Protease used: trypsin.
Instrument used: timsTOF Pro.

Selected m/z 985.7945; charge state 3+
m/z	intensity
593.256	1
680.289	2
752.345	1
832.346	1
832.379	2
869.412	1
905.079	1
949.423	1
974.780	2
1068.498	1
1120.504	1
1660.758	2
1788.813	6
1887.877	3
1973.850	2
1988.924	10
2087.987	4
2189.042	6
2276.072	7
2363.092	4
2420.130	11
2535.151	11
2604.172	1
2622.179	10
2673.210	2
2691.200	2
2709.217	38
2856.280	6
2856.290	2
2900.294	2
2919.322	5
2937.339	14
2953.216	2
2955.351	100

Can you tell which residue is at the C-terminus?
Lysine, i.e. K.

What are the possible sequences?
VFSSDGSSTVTVQSAGDTHLFDVNQDNK
Estimated probability: 99%
Lower-ranked matches: none found

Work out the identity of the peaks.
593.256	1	b6+
680.289	2	b7+
752.345	1	n/a
832.346	1	n/a
832.379	2	y7+
869.412	1	n/a
905.079	1	n/a
949.423	1	b10-H2O+
974.780	2	n/a
1068.498	1	n/a
1120.504	1	n/a
1660.758	2	y15+
1788.813	6	y16+
1887.877	3	y17+
1973.850	2	n/a
1988.924	10	y18+
2087.987	4	y19+
2189.042	6	y20+
2276.072	7	y21+
2363.092	4	y22+
2420.130	11	y23+
2535.151	11	y24+
2604.172	1	y25-H2O+
2622.179	10	y25+
2673.210	2	n/a
2691.200	2	y26-H2O+
2709.217	38	y26+
2856.280	6	n/a
2856.290	2	y27+
2900.294	2	n/a
2919.322	5	n/a
2937.339	14	n/a
2953.216	2	n/a
2955.351	100	precursor+

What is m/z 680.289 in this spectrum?
The ion at m/z 680.289 is b7+, corresponding to the first 7 residues (VFSSDGS), charge 1+.